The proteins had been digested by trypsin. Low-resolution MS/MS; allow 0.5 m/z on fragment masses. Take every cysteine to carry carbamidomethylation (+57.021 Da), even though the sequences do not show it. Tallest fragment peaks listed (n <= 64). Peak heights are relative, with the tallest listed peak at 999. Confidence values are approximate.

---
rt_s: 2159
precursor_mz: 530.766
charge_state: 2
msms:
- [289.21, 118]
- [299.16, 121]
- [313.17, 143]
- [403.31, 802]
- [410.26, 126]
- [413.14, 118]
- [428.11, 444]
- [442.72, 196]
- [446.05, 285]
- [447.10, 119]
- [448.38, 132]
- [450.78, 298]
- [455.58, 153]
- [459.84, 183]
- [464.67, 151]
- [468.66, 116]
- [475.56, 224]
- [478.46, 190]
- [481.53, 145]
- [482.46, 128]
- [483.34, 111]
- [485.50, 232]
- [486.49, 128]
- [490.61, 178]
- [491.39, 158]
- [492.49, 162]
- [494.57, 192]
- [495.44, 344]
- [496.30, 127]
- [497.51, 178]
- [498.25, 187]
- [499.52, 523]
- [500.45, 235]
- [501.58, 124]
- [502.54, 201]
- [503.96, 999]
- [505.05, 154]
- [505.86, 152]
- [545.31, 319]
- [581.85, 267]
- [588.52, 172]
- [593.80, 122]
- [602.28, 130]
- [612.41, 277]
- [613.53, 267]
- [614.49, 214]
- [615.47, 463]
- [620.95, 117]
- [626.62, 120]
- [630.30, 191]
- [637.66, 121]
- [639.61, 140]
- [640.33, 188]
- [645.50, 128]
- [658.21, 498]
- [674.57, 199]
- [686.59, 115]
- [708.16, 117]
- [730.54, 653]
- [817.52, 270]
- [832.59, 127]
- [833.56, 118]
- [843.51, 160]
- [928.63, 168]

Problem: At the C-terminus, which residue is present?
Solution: Lysine, i.e. K.

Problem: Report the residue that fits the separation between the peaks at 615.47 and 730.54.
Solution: Gap: 115.07 | Match: aspartate (D) | Residue mass: 115.03

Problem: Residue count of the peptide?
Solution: A total of 10 residues.

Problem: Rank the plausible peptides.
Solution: [Formyl]-NTSDVINAAK, strong

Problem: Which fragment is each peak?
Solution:
y4	403.31
y7	730.54
y6	615.47
b5	545.31
y8	817.52
b6-18	640.33
y9^2	459.84
b8	843.51
b3-18	313.17
y3	289.21

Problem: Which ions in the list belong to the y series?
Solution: y3, y4, y6, y7, y8 and y9.

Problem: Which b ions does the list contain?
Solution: b5 and b8.

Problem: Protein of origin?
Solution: Catenin alpha-2 (Ctnna2, Q61301, Mus musculus), residues 737 to 746 (other genes whose proteins hold it: 1).